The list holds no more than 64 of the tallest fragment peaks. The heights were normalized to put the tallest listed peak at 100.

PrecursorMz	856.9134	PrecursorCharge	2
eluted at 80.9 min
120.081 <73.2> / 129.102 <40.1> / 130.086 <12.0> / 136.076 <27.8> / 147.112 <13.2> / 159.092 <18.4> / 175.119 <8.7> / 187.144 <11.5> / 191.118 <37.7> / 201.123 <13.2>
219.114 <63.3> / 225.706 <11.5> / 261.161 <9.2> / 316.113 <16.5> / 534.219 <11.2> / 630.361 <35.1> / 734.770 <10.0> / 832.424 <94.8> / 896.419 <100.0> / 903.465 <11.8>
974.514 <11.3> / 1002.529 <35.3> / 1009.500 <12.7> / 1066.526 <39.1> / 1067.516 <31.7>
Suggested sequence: AFADEIGIPFM(ox)EASAK (prob. 90%)
Modified residues: oxidation on M11 | Molecular formula: C77H117N17O25S | Calculated monoisotopic mass: 1711.8127 Da | Explained intensity: 75% | From protein: Small GTP-binding protein (LeRab1C, Q41340) | Protein's organism: Solanum lycopersicum
Fragment ions: 147.11 -> y1; 896.42 -> y8; 1009.50 -> y9; 1066.53 -> y10; 219.11 -> b2; 534.22 -> b5; 129.10 -> y1-H2O; 130.09 -> y1-NH3; 201.12 -> y2-NH3; 832.42 -> y8-CH4SO; 1002.53 -> y10-CH4SO; 191.12 -> a2; 316.11 -> int(ADE); 120.08 -> immonium F

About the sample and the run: Taxonomy: Solanum lycopersicum. Sample details: strain: Micro-Tom; material: stamens from 10 mm floral buds. Digestion of the proteins employed trypsin. Instrument: Q Exactive.